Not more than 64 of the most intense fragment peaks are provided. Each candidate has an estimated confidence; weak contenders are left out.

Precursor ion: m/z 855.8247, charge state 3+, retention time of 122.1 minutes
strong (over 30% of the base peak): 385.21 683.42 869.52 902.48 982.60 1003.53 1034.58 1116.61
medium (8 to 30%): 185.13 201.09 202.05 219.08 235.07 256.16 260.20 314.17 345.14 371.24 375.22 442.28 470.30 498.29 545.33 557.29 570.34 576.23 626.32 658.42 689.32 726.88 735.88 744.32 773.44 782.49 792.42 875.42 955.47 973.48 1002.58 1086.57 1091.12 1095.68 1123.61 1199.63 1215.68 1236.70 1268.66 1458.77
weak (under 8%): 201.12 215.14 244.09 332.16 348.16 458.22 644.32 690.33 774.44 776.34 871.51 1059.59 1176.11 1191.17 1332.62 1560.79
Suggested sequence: ALAELPSRDGLLSM[Oxidation]LLSVLQAPVR (highly likely, 90%)
Theoretical neutral mass: 2564.4360 Da
Intensity explained: 53%
Backbone bonds with an ion: 14 of 23
Protein: Large ribosomal subunit protein uL10 (rplJ, A0ABM5M3K1)
Location: 125-148
Organism: Bacillus atrophaeus
Annotation:
- b2, 185.13
- internal-AE, 201.09
- internal-LS, 201.12
- internal-SM[Oxidation], 235.07
- b3, 256.16
- internal-LAE, 314.17
- internal-LSM[Oxidation], 348.16
- y3, 371.24
- b4, 385.21
- y4, 442.28
- a5, 470.30
- b5, 498.29
- y5, 570.34
- y6, 683.42
- b14-H2O++, 726.88
- b14++, 735.88
- y7, 782.49
- b15++, 792.42
- y8, 869.52
- y9, 982.60
- y19-CH4SO++, 1002.58
- y19++, 1034.58
- y20++, 1091.12
- y10, 1095.68
- b11, 1123.61
- y22++, 1191.17
- b12, 1236.70

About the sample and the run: Source organism: Bacillus atrophaeus ATCC 9372. The sample: strain: ATCC 9372; material: spores; extract: SDS-PAGE single band, trypsin digest. Peptides were produced with trypsin as the protease. Spectra from Q Exactive HF.